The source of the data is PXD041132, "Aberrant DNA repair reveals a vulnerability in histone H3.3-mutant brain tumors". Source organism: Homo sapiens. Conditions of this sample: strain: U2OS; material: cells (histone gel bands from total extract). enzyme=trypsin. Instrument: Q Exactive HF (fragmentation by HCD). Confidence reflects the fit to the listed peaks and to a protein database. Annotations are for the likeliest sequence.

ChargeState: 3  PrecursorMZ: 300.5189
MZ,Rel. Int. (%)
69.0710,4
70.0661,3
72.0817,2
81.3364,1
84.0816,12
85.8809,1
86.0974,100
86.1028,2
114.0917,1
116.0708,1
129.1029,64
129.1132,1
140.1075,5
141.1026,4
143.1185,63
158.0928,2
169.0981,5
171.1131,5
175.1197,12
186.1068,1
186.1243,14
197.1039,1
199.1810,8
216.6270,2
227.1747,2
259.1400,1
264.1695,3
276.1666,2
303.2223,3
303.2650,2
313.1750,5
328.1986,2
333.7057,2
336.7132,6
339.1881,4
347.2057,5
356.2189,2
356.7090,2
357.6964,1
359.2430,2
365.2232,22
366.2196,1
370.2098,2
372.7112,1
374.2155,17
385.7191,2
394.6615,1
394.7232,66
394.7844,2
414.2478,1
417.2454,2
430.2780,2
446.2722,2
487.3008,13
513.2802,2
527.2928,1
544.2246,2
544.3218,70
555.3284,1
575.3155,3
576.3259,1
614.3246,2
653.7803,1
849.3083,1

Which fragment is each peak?
175.1197 is y_1 +R, 359.2430 is y_2 +K(prop), 430.2780 is y_3 +A, 487.3008 is y_4 +G, 544.3218 is y_5 +G, 336.7132 is y_6^2+ +K, 365.2232 is y_7^2+ +G, 171.1131 is b_2 +GL, 158.0928 is y_1-NH3, 527.2928 is y_5-NH3, 328.1986 is y_6-NH3^2+, 356.7090 is y_7-NH3^2+, 143.1185 is a_2, 186.1243 is internal GK, 370.2098 is internal GGAK(prop), 84.0816 is immonium K-NH3, 86.0974 is immonium L/I, 129.1132 is immonium R

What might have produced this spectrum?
{"GLGKGGAK(prop)R": 0.90}

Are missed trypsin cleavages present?
Yes, 1; the enzyme did not cut after K4.